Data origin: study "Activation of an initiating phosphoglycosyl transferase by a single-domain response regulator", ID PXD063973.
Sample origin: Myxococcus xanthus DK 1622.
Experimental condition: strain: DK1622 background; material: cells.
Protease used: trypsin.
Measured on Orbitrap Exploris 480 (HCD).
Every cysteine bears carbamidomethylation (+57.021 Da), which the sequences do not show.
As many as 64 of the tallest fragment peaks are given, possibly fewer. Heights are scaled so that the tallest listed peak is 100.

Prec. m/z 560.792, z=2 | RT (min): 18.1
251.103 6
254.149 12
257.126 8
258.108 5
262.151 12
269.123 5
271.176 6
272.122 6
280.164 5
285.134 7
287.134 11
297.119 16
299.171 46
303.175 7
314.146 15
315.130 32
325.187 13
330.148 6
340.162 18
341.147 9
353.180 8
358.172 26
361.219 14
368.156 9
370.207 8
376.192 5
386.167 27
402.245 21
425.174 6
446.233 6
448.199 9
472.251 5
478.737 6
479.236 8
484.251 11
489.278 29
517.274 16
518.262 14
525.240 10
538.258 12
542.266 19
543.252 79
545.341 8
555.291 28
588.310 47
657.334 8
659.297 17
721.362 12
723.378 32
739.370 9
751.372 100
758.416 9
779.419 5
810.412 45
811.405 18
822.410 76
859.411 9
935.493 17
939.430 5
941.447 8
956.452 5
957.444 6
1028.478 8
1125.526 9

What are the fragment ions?
271.18: a3; 299.17: b3; 303.18: y3; 353.18: b4-NH3; 370.21: b4; 376.19: y7++; 402.25: y4; 517.27: y5; 588.31: y6; 751.37: y7; 822.41: y8; 935.49: y9

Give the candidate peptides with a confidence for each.
* ANLAYADVAGR | very high
Apparently also in the isolation window: LQNQAPSMSYAQVSR/3 at m/z 560.61, with 262.15: y2; 361.22: y3; 484.25: b4; 489.28: y4; 555.29: b5; 723.38: y6; 739.37: b7; 810.41: y7; 941.45: y8; 957.44: b9; 1028.48: y9